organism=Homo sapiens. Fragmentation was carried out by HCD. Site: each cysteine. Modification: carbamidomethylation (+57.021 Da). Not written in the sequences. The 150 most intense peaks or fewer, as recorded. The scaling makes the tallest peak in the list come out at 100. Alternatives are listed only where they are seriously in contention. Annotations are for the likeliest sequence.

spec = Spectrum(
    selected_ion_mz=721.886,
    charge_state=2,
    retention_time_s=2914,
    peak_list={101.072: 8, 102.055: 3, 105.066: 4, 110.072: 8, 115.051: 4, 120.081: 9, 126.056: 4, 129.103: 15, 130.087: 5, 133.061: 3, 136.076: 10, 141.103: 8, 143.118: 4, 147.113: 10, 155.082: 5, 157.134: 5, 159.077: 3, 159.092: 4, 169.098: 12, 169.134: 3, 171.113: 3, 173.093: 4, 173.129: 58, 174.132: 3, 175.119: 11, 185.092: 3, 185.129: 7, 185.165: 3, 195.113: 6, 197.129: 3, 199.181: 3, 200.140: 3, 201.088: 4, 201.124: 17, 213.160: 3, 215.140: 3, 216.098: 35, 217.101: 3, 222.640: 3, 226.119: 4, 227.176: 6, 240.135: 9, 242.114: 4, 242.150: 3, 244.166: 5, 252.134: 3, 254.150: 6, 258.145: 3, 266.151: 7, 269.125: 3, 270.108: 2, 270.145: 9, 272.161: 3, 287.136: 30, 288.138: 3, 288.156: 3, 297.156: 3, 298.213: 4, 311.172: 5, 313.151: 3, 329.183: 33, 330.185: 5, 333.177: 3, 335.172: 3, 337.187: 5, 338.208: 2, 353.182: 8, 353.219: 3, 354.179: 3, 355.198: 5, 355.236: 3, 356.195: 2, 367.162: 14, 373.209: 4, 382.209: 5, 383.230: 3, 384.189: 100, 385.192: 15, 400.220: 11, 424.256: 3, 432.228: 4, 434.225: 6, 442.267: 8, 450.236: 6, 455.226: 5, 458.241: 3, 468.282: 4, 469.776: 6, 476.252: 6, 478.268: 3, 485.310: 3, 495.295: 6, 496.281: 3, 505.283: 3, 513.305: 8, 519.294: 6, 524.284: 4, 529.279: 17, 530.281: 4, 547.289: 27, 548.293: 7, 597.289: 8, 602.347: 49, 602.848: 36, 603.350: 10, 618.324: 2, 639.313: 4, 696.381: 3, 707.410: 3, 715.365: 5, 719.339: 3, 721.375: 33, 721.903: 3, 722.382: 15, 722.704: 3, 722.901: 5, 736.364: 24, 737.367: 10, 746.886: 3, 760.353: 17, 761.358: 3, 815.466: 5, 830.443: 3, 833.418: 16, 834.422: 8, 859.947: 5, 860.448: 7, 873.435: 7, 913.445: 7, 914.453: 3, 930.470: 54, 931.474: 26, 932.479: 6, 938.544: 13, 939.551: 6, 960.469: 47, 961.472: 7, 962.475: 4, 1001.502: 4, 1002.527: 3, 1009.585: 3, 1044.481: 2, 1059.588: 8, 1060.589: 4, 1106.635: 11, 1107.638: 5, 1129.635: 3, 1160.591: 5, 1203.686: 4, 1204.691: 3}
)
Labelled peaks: 101.072 imm. Q, 115.051 y1-H2O, 133.061 y1, 216.098 b2, 217.101 b2+i, 252.134 PPG internal, 266.151 APP internal, 269.125 y3-H2O, 270.108 y3-NH3, 287.136 y3, 288.138 y3+i, 298.213 LLA internal, 311.172 b3-H2O, 329.183 b3, 330.185 b3+i, 353.182 PPSA internal, 355.236 QLL internal, 367.162 y4-NH3, 384.189 y4, 385.192 y4+i, 424.256 b4-H2O, 442.267 b4, 450.236 PPPSA internal, 455.226 y5, 476.252 PPPPS internal, 485.310 a5, 495.295 b5-H2O, 496.281 b5-NH3, 513.305 b5, 547.289 PPPPSA internal, 548.293 PPPPSA internal+i, 639.313 y7, 707.410 b7, 719.339 y8-NH3, 736.364 y8, 737.367 y8+i, 833.418 y9, 834.422 y9+i, 913.445 y10-NH3, 914.453 y10-NH3+i, 930.470 y10, 931.474 y10+i, 932.479 y10+2i, 1001.502 y11, 1059.588 b11, 1060.589 b11+i
Sequence: SQLLAPPPPSAPPGN
Match confidence: 99%
Bonds covered: 11 of 14
Observed mass: 1441.757 Da